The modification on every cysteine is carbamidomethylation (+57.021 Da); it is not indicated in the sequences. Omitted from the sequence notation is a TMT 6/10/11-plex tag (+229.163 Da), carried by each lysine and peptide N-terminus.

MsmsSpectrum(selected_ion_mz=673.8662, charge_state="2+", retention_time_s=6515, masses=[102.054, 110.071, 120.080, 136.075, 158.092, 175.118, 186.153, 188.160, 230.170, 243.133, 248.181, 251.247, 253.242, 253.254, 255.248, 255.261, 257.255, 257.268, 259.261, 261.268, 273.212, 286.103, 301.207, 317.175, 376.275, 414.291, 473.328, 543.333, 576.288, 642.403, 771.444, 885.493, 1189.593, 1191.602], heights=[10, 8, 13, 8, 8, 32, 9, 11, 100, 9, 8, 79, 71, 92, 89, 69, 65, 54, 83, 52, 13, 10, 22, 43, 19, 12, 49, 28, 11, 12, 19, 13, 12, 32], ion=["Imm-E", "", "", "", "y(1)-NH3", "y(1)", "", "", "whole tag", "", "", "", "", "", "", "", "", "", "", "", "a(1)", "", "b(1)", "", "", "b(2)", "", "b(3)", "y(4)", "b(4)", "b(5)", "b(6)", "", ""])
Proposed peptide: AIEVENWTR (strong, 90%)
Modifications: only the fixed ones
Elemental formula: C57[13C]4H96N15[15N]O18
Precursor error: -1.1 ppm
Share of listed intensity explained: 24%
Species: Mytilus galloprovincialis
Precursor neutral mass: 1345.718 Da
Peptide ends: one end was not made by the enzyme

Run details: The sample is from Mytilus galloprovincialis. Conditions of this sample: material: oocytes; multiplexed conditions: seawater control, DMSO 1.5 M, ethylene glycol 1.5 M, each cryoprotectant with flash freezing or monitored slow freezing; fraction: 3. Enzymatic digestion was performed using trypsin. MS instrument: LTQ Orbitrap Elite.